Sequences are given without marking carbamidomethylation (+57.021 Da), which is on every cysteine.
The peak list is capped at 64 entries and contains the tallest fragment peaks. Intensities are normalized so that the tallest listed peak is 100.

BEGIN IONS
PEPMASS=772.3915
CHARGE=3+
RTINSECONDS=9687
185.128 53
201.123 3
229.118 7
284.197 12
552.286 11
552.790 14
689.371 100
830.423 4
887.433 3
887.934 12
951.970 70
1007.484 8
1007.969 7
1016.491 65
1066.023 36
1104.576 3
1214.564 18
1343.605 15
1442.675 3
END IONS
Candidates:
1. ALVEGADEILREQSDPGAFAAR, probability 0.90
Modified residues: none
Molecular formula: C99H159N29O35
Calculated monoisotopic mass: 2314.1553 Da
Mass error: -1.2 ppm
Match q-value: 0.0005
Source protein: Uroporphyrin-III C-methyltransferase (PP_0188, Q88RE3)
Protein's organism: Pseudomonas putida
Peak identities:
185.128 b2
201.123 int. VE-CO
229.118 int. VE
284.197 b3
689.371 y7
830.423 y15^2
887.934 y16^2
951.970 y18^2
1007.484 y19-H2O^2
1007.969 y19-NH3^2
1016.491 y19^2
1066.023 y20^2

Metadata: Sample: Pseudomonas putida KT2440. Recorded for this sample: strain: PaW85 (KT2440 isogenic); material: whole cells; genotype: wild type; medium: M9 glucose + casamino acids; time: mid-log phase. Proteins were cut into peptides with trypsin. The data come from LTQ Orbitrap XL.